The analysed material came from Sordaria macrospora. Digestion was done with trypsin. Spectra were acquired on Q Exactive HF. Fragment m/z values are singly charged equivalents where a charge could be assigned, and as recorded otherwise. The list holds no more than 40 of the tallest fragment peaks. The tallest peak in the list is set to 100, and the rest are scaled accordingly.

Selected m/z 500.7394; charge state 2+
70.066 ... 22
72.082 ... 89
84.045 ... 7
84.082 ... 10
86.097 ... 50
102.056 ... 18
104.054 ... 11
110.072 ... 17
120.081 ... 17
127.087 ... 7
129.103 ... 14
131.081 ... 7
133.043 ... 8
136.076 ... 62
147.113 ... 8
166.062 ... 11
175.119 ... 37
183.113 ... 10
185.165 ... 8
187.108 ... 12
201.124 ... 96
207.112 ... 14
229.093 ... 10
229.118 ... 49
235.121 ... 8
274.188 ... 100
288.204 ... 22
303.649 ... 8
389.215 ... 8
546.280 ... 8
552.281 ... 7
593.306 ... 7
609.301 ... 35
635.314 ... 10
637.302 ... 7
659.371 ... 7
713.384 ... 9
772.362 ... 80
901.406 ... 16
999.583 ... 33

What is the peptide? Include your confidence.
#1 VEYGYDVR (99%)

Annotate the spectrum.
72.082 (imm V) | 84.045 (imm E-H2O) | 102.056 (imm E) | 136.076 (imm Y) | 175.119 (y1) | 201.124 (a2) | 229.118 (b2) | 274.188 (y2) | 389.215 (y3) | 552.281 (y4) | 609.301 (y5) | 772.362 (y6) | 901.406 (y7)

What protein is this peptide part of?
NADP-dependent oxidoreductase domain-containing protein (SMACR_09251, A0A8S8ZJJ8), residues 373 to 380.

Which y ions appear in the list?
y1, y2, y3, y4, y5, y6 and y7.